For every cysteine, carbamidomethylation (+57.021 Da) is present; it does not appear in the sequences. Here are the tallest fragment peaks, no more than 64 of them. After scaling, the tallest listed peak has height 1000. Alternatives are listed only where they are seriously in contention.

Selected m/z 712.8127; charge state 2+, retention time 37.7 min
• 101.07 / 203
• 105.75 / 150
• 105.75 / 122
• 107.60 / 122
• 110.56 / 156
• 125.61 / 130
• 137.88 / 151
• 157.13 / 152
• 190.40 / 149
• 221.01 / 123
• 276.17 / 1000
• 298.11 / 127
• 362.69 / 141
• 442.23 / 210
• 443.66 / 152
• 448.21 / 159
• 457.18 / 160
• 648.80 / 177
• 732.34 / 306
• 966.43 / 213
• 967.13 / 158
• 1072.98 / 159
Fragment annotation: Imm-Q 101.07, y(2) 276.17, y(4) 448.21, internal-HFGD 457.18, y(6) 732.34, y(8) 966.43
Likeliest peptide: NSQESFHFGDTR
Reliability: 0.90
Mods: none
Calculated monoisotopic mass: 1423.6117 Da
Mass error: -0.6 ppm
Backbone bonds with an ion: 4 of 11
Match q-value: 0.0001
Stretches of unproven order: N1-E4, S5-F6, H7-F8, G9-D10, T11-R12

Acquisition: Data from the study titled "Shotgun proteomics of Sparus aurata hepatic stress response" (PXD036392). The specimen is from Sparus aurata. The sample: material: liver; trial: hypoxia; time: 48 h. The proteins had been digested by trypsin. For these measurements the instrument was Q Exactive.